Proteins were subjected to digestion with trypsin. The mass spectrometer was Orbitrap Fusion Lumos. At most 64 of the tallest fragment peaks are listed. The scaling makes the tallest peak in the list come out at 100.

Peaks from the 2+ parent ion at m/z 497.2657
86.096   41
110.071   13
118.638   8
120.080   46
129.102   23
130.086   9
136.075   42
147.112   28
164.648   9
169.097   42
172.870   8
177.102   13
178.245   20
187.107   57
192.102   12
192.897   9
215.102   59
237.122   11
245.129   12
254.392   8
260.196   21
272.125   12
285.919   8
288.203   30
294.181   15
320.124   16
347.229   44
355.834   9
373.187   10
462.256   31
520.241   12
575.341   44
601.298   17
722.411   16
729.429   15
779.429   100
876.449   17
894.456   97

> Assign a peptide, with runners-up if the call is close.
* VDGFLDSLK - 99%

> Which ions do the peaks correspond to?
y7 779.429, y8 894.456, b2 215.102, a2 187.107, Imm-F 120.080, y3 347.229, y5 575.341, Imm-L/I 86.096, y4 462.256, y1 147.112, y1-H2O 129.102, y2 260.196, y8-H2O 876.449, internal DGF 320.124, y6 722.411, b3 272.125, y1-NH3 130.086

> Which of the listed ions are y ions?
y1, y2, y3, y4, y5, y6, y7 and y8.

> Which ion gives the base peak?
The peak at m/z 779.429 is y7: the last 7 residues (GFLDSLK), charge 1+.

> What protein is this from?
Lipocalin-like domain-containing protein (PIOMA14_II_0217, A0A0T7ANV8), residues 155 to 163; number of other genes with the same peptide: 12.

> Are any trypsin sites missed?
None were missed.